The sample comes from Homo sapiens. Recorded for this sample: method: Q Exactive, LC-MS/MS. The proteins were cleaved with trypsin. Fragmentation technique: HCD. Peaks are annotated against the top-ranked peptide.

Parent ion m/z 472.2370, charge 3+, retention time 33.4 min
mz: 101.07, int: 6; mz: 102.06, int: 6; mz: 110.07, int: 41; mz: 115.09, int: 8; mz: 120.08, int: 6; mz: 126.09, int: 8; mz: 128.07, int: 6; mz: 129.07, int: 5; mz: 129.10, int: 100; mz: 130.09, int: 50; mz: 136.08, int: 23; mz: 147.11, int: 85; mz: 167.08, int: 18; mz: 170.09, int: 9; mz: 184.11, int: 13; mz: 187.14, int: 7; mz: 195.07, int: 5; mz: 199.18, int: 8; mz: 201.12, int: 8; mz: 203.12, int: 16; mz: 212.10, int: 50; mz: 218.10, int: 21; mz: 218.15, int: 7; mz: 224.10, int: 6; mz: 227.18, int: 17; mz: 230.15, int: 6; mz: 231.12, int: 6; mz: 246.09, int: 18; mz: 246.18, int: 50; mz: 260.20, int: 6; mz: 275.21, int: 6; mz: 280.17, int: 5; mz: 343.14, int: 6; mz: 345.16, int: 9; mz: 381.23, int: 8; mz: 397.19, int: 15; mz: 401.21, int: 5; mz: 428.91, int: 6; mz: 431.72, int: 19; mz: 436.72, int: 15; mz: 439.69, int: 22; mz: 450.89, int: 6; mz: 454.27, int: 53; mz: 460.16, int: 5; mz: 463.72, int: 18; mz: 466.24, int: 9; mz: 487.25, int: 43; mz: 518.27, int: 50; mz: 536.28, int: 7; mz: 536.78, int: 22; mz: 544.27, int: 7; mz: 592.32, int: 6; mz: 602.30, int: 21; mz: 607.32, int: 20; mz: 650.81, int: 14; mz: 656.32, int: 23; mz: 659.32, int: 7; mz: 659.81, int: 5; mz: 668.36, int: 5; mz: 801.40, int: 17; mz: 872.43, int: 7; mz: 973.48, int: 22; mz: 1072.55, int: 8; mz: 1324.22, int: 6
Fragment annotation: 101.07 int(AG-CO), 110.07 imm H, 129.07 int(AG), 129.10 y1-H2O, 130.09 y1-NH3, 147.11 y1, 184.11 a2, 195.07 b2-NH3, 201.12 int(VT), 203.12 int(MV-CO), 212.10 b2, 218.10 int(NM-CO), 230.15 int(TK), 231.12 int(MV), 246.09 int(NM), 275.21 y2, 343.14 b3, 345.16 int(NMV), 401.21 y7(2+), 436.72 y8(2+), 466.24 precursor-H2O(3+), 487.25 y9(2+), 518.27 y4-H2O, 536.28 y4, 536.78 y10(2+), 602.30 y11(2+), 607.32 y5, 650.81 y12-NH3(2+), 659.32 y12(2+), 801.40 y7, 872.43 y8, 973.48 y9, 1072.55 y10
Ranked matches:
1. PNMVTAGHAC[Carbamidomethyl]TKK (confidence 99%)
Molecular formula: C58H99N19O18S2 | Intensity explained: 65% | Backbone bonds with an ion: 10 of 12 | Protein match: Fructose-bisphosphate aldolase B (ALDOB, P05062) | Measured neutral mass: 1413.689 Da | Order not shown by the fragments: G7-H8, C10-T11